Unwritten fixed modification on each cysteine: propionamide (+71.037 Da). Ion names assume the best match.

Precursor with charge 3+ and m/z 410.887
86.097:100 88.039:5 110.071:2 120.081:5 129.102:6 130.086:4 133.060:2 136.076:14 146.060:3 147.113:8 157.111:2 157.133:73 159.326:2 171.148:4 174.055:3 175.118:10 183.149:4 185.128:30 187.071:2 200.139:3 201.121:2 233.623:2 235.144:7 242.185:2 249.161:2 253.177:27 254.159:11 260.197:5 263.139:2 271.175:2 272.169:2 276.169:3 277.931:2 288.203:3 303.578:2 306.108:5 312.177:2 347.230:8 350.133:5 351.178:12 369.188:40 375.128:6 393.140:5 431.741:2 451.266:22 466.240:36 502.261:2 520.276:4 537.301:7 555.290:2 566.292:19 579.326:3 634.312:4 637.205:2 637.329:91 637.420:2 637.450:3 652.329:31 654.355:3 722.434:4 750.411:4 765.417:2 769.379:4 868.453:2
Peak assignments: y1 = 175.118 | y4 = 652.329 | y5 = 765.417 | b2 = 201.121 | b4 = 466.240 | b4 2+ = 233.623 | b5 = 579.326 | Imm-L/I = 86.097 | Imm-H = 110.071 | Imm-F = 120.081
Proposed peptide: SLQHLCRFR - 55% / none of these - 45%
Neutral mass: 1229.639 Da

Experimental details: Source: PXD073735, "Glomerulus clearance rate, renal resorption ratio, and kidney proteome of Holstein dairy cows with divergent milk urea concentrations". Taxonomy: Bos taurus. Sample details: strain: German Holstein; material: kidney cortex and medulla; medium: total mixed ration, 15% crude protein. Cleaved with trypsin. The measurements were made on Q Exactive HF.